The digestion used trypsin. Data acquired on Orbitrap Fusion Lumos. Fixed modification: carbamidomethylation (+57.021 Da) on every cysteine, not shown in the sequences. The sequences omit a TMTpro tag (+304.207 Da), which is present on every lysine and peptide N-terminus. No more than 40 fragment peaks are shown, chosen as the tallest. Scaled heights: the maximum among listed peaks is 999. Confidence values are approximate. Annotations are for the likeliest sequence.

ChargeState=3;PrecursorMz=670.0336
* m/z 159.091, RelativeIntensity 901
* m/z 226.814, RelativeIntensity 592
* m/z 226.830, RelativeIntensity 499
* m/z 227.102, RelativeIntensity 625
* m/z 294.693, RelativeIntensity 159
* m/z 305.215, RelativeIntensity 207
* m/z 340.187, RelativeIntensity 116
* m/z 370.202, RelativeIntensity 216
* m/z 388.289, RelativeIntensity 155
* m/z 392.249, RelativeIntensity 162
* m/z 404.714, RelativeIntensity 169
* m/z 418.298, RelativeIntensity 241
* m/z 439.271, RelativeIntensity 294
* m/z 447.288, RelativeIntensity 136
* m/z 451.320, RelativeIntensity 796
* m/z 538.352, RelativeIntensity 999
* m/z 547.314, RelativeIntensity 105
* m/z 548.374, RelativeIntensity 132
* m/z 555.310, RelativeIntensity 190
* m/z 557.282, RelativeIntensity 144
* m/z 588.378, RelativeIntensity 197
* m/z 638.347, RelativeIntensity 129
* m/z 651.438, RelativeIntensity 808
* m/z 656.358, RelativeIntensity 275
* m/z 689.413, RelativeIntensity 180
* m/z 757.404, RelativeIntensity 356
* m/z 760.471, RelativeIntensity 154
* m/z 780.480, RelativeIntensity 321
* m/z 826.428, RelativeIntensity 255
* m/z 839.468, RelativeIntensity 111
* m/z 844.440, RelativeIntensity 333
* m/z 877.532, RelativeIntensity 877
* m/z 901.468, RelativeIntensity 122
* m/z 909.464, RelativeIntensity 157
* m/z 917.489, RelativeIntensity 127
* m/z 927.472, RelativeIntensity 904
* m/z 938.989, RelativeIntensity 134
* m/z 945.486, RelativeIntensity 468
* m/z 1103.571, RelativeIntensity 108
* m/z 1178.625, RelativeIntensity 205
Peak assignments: 451.320 is y1, 538.352 is y2, 651.438 is y3, 780.480 is y4, 877.532 is y5, 439.271 is y5^2, 392.249 is b1, 555.310 is b2, 656.358 is b3, 757.404 is b4, 844.440 is b5, 945.486 is b6, 638.347 is b3-H2O, 826.428 is b5-H2O, 927.472 is b6-H2O, 917.489 is a6, 227.102 is PE internal, 340.187 is PEL internal, 159.091 is immonium W, 305.215 is cleaved tag
What it could be:
- SYTTSTWPELSK (prob. 99%)
Mods: only the fixed ones
Chemical formula: C79[13C]14H144N16[15N]4O28
Error: -1.0 ppm
Bond coverage: 11 of 11
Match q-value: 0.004
Protein's organism: Bdellovibrio bacteriovorus
Precursor neutral mass: 2007.079 Da
Cleavage: one end was not made by the enzyme
Residues whose order the peaks leave open: none